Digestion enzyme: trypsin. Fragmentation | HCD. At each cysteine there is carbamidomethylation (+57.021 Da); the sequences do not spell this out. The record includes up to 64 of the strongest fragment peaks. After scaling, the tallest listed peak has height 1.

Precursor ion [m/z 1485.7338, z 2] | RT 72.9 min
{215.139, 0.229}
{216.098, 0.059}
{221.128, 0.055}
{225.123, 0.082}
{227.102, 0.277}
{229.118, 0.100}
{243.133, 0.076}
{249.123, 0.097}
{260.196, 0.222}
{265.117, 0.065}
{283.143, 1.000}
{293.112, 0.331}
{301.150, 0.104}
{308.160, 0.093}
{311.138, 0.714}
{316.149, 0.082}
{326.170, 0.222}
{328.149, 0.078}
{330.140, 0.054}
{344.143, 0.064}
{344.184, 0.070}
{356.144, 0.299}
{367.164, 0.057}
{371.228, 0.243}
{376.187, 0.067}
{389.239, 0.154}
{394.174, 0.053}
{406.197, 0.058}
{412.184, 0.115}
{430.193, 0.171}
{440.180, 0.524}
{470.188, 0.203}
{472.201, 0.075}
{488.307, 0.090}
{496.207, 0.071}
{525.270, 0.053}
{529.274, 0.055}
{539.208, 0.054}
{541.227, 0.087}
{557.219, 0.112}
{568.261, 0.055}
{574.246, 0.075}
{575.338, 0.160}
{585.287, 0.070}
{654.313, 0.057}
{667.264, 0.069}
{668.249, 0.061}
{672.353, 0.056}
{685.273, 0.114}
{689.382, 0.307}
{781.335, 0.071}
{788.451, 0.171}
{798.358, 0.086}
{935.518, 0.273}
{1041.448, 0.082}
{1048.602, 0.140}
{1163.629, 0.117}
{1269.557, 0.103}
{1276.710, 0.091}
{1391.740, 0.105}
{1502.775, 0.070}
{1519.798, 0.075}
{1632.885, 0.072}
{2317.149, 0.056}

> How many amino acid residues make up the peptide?
25 amino acid residues.

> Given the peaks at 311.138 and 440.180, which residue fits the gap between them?
The spacing comes out at 129.042. That corresponds to glutamate (E), residue mass 129.043.

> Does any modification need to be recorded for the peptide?
No.

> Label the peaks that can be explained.
y2 at 260.20, y3 at 389.24, y4 at 488.31, y5 at 575.34, y6 at 689.38, y7 at 788.45, y8 at 935.52, y9 at 1048.60, y10 at 1163.63, y11 at 1276.71, y12 at 1391.74, y13 at 1519.80, y14 at 1632.89, y20 at 2317.15, b2 at 311.14, b3 at 440.18, b5 at 654.31, y3-H2O at 371.23, y6-NH3 at 672.35, y13-NH3 at 1502.78, a2 at 283.14, a3 at 412.18, internal IT at 215.14, internal SQ at 216.10, internal EI-H2O at 225.12, internal PE at 227.10, internal DL at 229.12, internal EI at 243.13, internal YE-CO at 265.12, internal YE at 293.11, internal VNS at 301.15, internal SVE at 316.15, internal TPE at 328.15, internal NSQ at 330.14, internal DLD at 344.14, internal PEE at 356.14, internal DIF at 376.19, internal YEI at 406.20, internal NSVE at 430.19, internal PEEN at 470.19, internal QDLD at 472.20, internal PEENS at 557.22, internal PEENSQ at 685.27

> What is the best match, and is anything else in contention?
FYEITPEENSQLQDLDIFVNSVEIK, almost certain

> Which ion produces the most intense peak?
The peak at m/z 283.143 is the ion a2, which here means the first 2 residues (FY), charge 1+, minus CO.

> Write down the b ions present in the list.
b2, b3 and b5.

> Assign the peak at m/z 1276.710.
m/z 1276.710 corresponds to y11, i.e. the last 11 residues (LDIFVNSVEIK), charge 1+.

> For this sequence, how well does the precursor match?
Theoretical m/z 1485.7346; mass error -0.5 ppm.